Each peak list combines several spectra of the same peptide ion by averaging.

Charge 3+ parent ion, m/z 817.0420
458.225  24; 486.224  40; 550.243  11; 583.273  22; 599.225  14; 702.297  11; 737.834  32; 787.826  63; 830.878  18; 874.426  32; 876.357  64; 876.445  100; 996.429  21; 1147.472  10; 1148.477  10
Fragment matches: [(458.23, "y4"), (486.22, "b4"), (583.27, "b5"), (599.23, "int(PEAEGD)"), (702.30, "y6"), (737.83, "b14(2+)"), (830.88, "b16(2+)"), (876.36, "y8"), (876.45, "b8"), (996.43, "b19(2+)"), (1147.47, "y11"), (1148.48, "y11 M+1")]
Possible sequences:
#1 RDVDPPPVPEAEGDVSSDEPGER, 0.90
PTMs: none
Calculated mass: 2448.1041 Da

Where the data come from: In terms of species, the sample is from Zea mays. Acquired with CID fragmentation.